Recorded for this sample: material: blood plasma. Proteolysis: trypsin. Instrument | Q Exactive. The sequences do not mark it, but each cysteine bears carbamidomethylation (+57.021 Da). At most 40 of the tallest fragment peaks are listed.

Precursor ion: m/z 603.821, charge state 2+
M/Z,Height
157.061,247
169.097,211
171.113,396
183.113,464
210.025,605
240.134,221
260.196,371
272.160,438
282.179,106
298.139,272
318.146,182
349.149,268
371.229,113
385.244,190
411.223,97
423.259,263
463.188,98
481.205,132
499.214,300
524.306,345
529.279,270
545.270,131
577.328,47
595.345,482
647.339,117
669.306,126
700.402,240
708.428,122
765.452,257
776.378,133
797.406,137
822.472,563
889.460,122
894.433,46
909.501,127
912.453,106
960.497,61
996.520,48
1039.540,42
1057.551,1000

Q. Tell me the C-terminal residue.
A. Lysine, symbol K.

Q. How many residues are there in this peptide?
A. 12 residues in total.

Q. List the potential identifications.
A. [Gln->pyro-Glu]-QVSSGGLATYLK (very strong)

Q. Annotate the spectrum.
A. [(822.47, "y8"), (595.35, "y5"), (183.11, "a2"), (260.20, "y2"), (524.31, "y4"), (499.21, "b6"), (298.14, "b3"), (423.26, "y3"), (765.45, "y7"), (481.21, "b6-18"), (909.50, "y9"), (708.43, "y6"), (577.33, "y5-18")]
Likely co-fragmented peptide: GIVSALIVPALEEEKNK, charge 3, m/z 604.01; its peaks: b2 171.11, y5 647.34, y6 776.38, y7 889.46, y8 960.50, y9 1057.55